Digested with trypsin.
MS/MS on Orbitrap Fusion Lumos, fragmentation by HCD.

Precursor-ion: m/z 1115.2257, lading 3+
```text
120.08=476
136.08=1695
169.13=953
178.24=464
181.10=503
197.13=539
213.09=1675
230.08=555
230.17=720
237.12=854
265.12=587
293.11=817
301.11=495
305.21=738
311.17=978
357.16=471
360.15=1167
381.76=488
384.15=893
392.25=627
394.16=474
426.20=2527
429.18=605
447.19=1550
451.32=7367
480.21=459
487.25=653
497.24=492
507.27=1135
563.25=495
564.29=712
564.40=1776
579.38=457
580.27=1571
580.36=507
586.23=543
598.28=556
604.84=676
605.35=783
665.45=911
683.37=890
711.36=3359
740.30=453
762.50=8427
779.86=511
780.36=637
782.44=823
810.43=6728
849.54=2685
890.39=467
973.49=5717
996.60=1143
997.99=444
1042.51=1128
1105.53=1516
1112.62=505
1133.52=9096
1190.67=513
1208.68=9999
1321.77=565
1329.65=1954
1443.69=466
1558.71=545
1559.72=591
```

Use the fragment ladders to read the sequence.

The neutral mass of the precursor (m/z 1115.2257, 3+) is 3342.655 Da.

Here is the y series, read from the C-terminus and starting from water plus a proton (19.018):
y1 451.32: +432.30 = K(+304.21)
y2 564.40: +113.08 = L/I
y3 665.45: +101.05 = T
y4 762.50: +97.05 = P
y5 849.54: +87.04 = S
y6 996.60: +147.06 = F
y8 1208.68: +212.08 = tentatively D + P, order unknown
y9 1321.77: +113.09 = L/I
Whole peptide (MH+) minus the last y ion: 2021.89 = a gap, left open

b series, N-terminal end first, starting from the mass of a proton (1.007):
b1 392.25: +391.24 = S with the terminal +304.21
b2 507.27: +115.02 = D
b3 564.29: +57.02 = G
b4 711.36: +147.07 = F
b5 810.43: +99.07 = V
b6 973.49: +163.06 = Y
b7 1133.52: +160.03 = C(+57.02)
b9 1329.65: +196.13 = tentatively P + V, order unknown
b10 1443.69: +114.04 = N
b11 1558.71: +115.02 = D

Joining the ladders at b 1558.71 and y 1321.77: 464.19 = a gap, left open

Result: [+304.2071]-SDGFVYC[+57.0215]{196.13}ND{464.19}L{212.08}FSPTLK[+304.2071], incomplete where a mass is shown. Leu and Ile weigh the same, so both are written L.

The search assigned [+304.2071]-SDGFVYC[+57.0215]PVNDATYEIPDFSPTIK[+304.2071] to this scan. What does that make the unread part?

Gap 196.13 -> PV (196.121)
Gap 464.19 -> ATYE (464.191)
Gap 212.08 -> PD (212.080)
The whole peptide comes to 3342.662 Da, against 3342.655 measured.

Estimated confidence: almost certain
Marked peaks: {"451.32": "y1", "564.40": "y2", "665.45": "y3", "762.50": "y4", "381.76": "y4^2", "849.54": "y5", "996.60": "y6", "1208.68": "y8", "604.84": "y8^2", "1321.77": "y9", "392.25": "b1", "507.27": "b2", "564.29": "b3", "711.36": "b4", "810.43": "b5", "973.49": "b6", "1133.52": "b7", "1329.65": "b9", "1443.69": "b10", "1558.71": "b11", "1190.67": "y8-H2O", "683.37": "a4", "782.44": "a5", "1105.53": "a7", "169.13": "internal PV-CO", "197.13": "internal PV", "213.09": "internal PD", "230.08": "internal ND", "237.12": "internal TY-CO", "265.12": "internal TY", "293.11": "internal YE", "301.11": "internal NDA", "311.17": "internal PVN", "357.16": "internal C[+57.0215]PV", "360.15": "internal PDF", "394.16": "internal TYE", "426.20": "internal PVND", "447.19": "internal PDFS", "497.24": "internal PVNDA", "598.28": "internal PVNDAT", "120.08": "F immonium", "136.08": "Y immonium", "305.21": "intact tag", "605.35": "y8^2 iso1", "1559.72": "b11 iso1"}